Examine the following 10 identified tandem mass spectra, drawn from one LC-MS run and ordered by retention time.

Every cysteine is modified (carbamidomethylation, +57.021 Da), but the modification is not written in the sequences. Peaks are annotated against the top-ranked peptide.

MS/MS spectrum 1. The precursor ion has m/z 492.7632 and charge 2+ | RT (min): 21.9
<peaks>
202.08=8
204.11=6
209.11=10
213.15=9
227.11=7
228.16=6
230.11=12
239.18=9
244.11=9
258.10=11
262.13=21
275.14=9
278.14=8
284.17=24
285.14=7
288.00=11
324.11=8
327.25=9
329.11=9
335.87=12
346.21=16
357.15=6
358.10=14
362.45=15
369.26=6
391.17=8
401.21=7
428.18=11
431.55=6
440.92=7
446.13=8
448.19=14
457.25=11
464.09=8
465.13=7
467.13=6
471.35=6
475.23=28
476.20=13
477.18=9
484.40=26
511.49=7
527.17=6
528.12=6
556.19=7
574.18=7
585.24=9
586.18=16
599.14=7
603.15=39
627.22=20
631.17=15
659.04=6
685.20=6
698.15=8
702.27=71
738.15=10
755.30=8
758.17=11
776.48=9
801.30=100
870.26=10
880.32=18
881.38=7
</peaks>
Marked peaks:
mz,ion
209.11,b(2)-H2O
227.11,b(2)
258.10,y(2)-H2O
391.17,y(3)
457.25,b(4)
528.12,y(4)
758.17,y(6)
Possible sequences: {"LIVMHDEK": "strong"}

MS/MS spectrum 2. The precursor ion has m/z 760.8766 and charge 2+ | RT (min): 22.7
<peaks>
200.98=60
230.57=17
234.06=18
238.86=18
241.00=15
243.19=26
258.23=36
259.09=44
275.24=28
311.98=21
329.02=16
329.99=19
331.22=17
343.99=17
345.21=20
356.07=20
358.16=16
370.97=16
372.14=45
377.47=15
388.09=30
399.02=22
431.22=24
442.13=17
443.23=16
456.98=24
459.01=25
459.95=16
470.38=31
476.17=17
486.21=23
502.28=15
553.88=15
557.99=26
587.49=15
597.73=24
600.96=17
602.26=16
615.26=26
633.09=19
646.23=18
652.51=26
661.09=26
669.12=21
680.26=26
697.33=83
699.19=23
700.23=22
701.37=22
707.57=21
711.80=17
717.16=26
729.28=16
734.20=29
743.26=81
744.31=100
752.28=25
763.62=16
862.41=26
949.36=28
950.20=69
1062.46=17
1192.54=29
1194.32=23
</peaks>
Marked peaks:
mz,ion
200.98,b(2)
311.98,b(3)-H2O
329.99,b(3)
459.01,b(4)
486.21,y(4)-NH3
615.26,y(5)-NH3
862.41,y(7)
949.36,y(8)
1062.46,y(9)
Possible sequences: {"AEEELSETESIRK": "strong"}

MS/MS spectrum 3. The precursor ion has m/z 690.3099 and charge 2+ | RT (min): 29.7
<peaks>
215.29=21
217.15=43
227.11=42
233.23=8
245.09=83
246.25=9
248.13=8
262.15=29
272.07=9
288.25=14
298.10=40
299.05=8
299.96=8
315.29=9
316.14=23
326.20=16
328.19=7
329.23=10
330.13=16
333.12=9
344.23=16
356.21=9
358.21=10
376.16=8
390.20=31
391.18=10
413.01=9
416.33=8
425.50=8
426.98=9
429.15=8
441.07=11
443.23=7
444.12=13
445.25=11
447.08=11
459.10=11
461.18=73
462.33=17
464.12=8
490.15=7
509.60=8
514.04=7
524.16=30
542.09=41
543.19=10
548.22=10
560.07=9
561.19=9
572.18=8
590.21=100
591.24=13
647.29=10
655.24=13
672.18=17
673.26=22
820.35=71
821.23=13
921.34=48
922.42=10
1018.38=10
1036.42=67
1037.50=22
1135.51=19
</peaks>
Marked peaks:
mz,ion
217.15,a(2)
227.11,b(2)-H2O
245.09,b(2)
262.15,y(2)
316.14,a(3) or y(3)-NH3
333.12,y(3)
344.23,b(3)
390.20,y(4)
391.18,y(4) M+1
441.07,b(4)-H2O
443.23,y(5)-H2O
459.10,b(4)
461.18,y(5)
462.33,y(5) M+1
542.09,b(5)-H2O
543.19,b(5)-H2O M+1
560.07,b(5)
572.18,y(6)-H2O
590.21,y(6)
591.24,y(6) M+1
673.26,b(6)-H2O
820.35,y(8)
821.23,y(8) M+1
921.34,y(9)
922.42,y(9) M+1
1018.38,y(10)-H2O
1036.42,y(10)
1037.50,y(10) M+1
1135.51,y(11)
Possible sequences: {"EDVDTMVEAGASR": "very strong"}

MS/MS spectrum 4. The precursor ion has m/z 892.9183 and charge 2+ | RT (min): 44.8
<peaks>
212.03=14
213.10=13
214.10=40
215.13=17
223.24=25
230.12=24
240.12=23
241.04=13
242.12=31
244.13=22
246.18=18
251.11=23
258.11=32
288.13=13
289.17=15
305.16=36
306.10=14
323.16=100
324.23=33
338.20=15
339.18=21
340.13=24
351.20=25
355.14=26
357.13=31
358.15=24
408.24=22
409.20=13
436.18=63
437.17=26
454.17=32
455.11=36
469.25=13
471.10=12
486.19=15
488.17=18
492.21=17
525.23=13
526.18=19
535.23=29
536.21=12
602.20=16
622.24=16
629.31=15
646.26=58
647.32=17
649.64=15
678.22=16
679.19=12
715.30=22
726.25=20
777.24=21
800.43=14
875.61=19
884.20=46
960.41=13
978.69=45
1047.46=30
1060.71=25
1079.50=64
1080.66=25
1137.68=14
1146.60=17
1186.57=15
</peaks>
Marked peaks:
mz,ion
230.12,a(2)
240.12,b(2)-H2O
258.11,b(2)
289.17,y(2)
339.18,b(3)-H2O
340.13,b(3)-NH3
357.13,b(3)
436.18,y(3)
454.17,b(4)-H2O
455.11,b(4)-NH3
525.23,b(5)-H2O
526.18,b(5)-NH3
629.31,y(5)-NH3
646.26,y(5)
647.32,y(5) M+1
678.22,a(6)
777.24,y(6)
884.20,parent-H2O^2+
960.41,y(8)-H2O
1079.50,y(9)
1080.66,y(9) M+1
Possible sequences: {"QEVDAYTSNMPLFNR": "very strong"}

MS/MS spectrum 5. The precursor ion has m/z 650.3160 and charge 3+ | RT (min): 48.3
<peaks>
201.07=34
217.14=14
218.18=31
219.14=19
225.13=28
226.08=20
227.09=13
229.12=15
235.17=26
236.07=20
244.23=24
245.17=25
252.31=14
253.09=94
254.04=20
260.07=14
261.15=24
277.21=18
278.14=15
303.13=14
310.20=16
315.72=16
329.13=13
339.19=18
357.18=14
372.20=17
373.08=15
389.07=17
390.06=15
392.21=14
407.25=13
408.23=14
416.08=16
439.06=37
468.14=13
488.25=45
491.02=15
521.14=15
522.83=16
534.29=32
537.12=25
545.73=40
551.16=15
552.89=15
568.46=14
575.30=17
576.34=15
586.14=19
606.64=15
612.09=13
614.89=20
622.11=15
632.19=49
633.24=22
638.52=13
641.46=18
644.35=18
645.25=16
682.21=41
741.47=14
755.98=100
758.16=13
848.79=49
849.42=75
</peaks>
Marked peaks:
mz,ion
225.13,a(2)
253.09,b(2)
439.06,b(3)
488.25,y(8)^2+
534.29,y(4)
545.73,y(9)^2+
586.14,b(4)
644.35,parent-H2O^3+
682.21,y(12)^2+
755.98,y(13)^2+
849.42,y(14)^2+
Possible sequences: {"DHWFGTDDLGRDIFVR": "strong"}

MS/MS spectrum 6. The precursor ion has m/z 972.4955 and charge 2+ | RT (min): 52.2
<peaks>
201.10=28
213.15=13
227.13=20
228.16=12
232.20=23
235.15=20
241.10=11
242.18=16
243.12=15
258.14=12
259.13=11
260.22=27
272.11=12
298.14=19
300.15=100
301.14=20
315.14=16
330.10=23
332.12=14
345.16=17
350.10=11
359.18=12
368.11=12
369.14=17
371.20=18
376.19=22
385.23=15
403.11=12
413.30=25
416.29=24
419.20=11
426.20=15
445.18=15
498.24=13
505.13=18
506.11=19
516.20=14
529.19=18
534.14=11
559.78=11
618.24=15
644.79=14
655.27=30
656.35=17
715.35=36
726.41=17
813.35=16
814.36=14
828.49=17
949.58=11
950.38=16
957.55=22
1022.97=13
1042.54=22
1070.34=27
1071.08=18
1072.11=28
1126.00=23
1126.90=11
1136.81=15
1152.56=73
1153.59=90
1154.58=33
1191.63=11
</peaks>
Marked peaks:
mz,ion
232.20,y(2)
272.11,a(3)
300.15,b(3)
345.16,y(3)
385.23,a(4)
413.30,b(4)
416.29,y(4)
656.35,b(7)
715.35,y(7)
828.49,y(8)
957.55,y(9)
1191.63,y(11)
Possible sequences: {"GEILADGPSM[Oxidation]ELGELALGR": "very strong"}

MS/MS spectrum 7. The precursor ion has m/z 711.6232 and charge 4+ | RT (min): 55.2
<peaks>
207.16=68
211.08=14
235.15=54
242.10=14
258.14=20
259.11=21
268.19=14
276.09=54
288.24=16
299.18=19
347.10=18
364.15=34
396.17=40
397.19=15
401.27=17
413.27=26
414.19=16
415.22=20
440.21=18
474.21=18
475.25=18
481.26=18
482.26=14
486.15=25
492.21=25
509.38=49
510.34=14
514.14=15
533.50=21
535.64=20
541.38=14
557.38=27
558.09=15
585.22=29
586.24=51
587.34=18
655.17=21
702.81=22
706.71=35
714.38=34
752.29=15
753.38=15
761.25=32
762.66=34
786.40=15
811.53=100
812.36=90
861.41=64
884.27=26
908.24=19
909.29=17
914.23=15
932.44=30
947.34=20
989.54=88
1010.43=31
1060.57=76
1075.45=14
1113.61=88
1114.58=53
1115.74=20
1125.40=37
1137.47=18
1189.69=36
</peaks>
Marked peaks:
mz,ion
258.14,y(2)-NH3 or b(2)-H2O
259.11,b(2)-NH3
276.09,b(2)
347.10,b(3)
541.38,y(15)^3+
557.38,y(10)^2+
586.24,y(5)
587.34,y(5) M+1
706.71,y(13)^2+
761.25,b(7)
762.66,y(14)^2+
786.40,y(7)
811.53,y(15)^2+
947.34,b(8)
1075.45,b(10)
1113.61,y(10)
1114.58,y(10) M+1
Possible sequences: {"FQAGELDWAGM[Oxidation]PLGQLPTESLPTLKK": "strong"}

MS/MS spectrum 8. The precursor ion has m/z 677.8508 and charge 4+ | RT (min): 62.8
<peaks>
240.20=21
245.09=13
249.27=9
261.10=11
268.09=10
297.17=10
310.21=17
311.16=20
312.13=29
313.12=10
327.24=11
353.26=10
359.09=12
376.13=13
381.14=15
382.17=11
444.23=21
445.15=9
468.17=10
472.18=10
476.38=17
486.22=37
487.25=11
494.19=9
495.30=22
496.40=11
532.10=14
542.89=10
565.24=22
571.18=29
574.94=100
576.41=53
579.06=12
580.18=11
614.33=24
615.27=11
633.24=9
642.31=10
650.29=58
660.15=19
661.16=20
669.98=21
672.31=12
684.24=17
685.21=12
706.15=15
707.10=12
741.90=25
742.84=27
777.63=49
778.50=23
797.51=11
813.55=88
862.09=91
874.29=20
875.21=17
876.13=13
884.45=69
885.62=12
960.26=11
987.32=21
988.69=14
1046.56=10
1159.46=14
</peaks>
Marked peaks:
mz,ion
261.10,y(2) or b(2)
468.17,y(4)-H2O
476.38,y(8)^2+
486.22,y(4)
487.25,y(4) M+1
574.94,y(16)^3+
614.33,y(5)
615.27,y(5) M+1
650.29,y(11)^2+
777.63,y(14)^2+
874.29,b(7)
987.32,b(8)
Possible sequences: {"YPFMMFGLPAAALAIYHEAKPQNK": "very strong"}

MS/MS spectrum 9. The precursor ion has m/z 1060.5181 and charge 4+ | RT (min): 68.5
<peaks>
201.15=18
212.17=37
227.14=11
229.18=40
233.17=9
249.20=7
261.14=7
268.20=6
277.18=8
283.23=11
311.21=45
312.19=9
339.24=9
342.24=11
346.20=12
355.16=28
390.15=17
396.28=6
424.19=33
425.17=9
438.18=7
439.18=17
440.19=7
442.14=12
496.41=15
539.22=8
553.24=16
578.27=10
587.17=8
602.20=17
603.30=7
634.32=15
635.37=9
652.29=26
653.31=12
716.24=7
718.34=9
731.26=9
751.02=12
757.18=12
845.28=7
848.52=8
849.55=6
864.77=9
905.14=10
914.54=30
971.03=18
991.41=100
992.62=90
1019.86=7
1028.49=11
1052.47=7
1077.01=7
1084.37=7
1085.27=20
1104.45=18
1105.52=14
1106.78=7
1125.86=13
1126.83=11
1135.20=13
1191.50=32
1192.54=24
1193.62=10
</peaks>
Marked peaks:
mz,ion
201.15,a(2)
229.18,b(2)
342.24,b(3)
439.18,y(3) or b(4)
496.41,y(7)^2+
553.24,b(5)
602.20,y(4)
603.30,y(4) M+1
634.32,b(6)-H2O
652.29,b(6)
653.31,b(6) M+1
731.26,y(5)
991.41,y(7)
1104.45,y(8)
1105.52,y(8) M+1
1191.50,y(9)
1192.54,y(9) M+1
Possible sequences: {"EVLPNVPAVAVFDTAFHQTMPEQSYLYSLPYEYYEK": "strong"}

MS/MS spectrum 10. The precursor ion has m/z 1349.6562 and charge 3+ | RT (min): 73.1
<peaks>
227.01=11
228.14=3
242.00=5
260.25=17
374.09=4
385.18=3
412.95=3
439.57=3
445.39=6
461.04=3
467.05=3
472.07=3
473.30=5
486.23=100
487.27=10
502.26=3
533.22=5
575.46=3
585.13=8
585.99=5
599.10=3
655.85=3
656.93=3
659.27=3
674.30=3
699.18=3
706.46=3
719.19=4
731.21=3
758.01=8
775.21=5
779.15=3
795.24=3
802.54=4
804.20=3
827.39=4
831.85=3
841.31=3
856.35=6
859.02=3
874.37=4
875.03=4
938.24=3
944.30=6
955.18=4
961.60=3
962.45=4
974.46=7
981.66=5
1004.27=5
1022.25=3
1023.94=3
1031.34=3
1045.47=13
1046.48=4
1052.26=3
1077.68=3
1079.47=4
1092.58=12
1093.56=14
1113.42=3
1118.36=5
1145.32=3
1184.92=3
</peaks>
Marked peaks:
mz,ion
260.25,y(2)
473.30,b(4)
486.23,y(4)
487.27,y(4) M+1
827.39,y(8)
841.31,b(8)-H2O
974.46,y(9)
1045.47,y(10)
1046.48,y(10) M+1
1092.58,b(20)^2+
1093.56,b(10)
Possible sequences: {"LPFDIGDTYAFGDGLNDLQMIEYVGTGVAM[Oxidation]GNAVPELK": "strong"}

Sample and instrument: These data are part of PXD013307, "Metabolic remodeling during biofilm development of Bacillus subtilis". The biological source of the sample is Bacillus subtilis subsp. subtilis NCIB 3610 = ATCC 6051 = DSM 10. Recorded for this sample: strain: NCIB 3610; material: pellicle biofilm cells; time: 32 h. Digested with trypsin. Fragmentation used: HCD. Fragments were measured at unit resolution, so match them within 0.5 m/z.